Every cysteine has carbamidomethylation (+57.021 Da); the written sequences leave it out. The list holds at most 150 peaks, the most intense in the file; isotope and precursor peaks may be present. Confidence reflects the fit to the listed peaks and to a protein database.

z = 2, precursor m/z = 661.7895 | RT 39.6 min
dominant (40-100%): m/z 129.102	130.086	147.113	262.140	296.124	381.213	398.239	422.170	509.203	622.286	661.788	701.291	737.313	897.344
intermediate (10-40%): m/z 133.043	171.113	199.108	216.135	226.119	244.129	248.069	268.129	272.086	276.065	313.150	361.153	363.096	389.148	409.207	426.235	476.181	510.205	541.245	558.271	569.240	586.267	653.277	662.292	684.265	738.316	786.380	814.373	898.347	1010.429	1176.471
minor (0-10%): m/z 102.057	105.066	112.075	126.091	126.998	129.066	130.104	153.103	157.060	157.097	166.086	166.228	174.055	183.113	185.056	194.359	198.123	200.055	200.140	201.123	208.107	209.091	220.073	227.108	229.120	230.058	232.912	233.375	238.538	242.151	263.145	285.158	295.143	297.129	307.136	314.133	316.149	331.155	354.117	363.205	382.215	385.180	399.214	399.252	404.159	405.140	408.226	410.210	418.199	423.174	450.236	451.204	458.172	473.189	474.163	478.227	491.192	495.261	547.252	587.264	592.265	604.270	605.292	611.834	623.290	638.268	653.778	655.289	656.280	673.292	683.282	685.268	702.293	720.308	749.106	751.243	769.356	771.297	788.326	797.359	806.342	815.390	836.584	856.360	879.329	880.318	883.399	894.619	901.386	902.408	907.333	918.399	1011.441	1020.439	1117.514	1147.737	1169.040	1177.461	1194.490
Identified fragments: 147.113 y1 +K | 262.140 y2 +D | 422.170 y3 +C | 509.203 y4 +S | 622.286 y5 +I | 737.313 y6 +D | 897.344 y7 +C | 1010.429 y8 +I | 1176.471 b9 | 129.102 y1-H2O | 130.086 y1-NH3 | 244.129 y2-H2O | 404.159 y3-H2O | 405.140 y3-NH3 | 491.192 y4-H2O | 604.270 y5-H2O | 879.329 y7-H2O | 880.318 y7-NH3 | 797.359 b6-NH3 | 653.277 precursor-NH3++ | 183.113 IS-H2O internal | 201.123 IS internal | 220.073 SC-CO internal | 229.120 DI internal | 230.058 SC-H2O internal | 248.069 SC internal | 276.065 CD internal | 316.149 DIS internal | 361.153 ISC internal | 363.096 SCD internal | 389.148 ICD internal | 476.181 CDIS internal | 133.043 imm(C(cam)) | 130.104 y1-H2O 13C | 263.145 y2 13C | 423.174 y3 13C | 510.205 y4 13C | 623.290 y5 13C | 653.778 precursor-NH3++ 13C | 738.316 y6 13C | 898.347 y7 13C | 1011.441 y8 13C
Top hit: (+42.01)-RNICDISCDK
Probability: 0.90
Modifications: acetylation on the N-terminus
Elemental formula: C51H87N17O20S2
Monoisotopic mass: 1321.5755 Da
Precursor mass error: -8.3 ppm
Bonds covered: 8 of 9
Protein match: Alpha-lactalbumin (LALBA, P00709)
Protein's organism: Homo sapiens

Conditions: The specimen is from Homo sapiens. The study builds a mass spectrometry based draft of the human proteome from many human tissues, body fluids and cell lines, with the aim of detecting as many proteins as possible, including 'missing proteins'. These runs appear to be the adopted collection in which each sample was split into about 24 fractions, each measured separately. Which fragmentation method? HCD.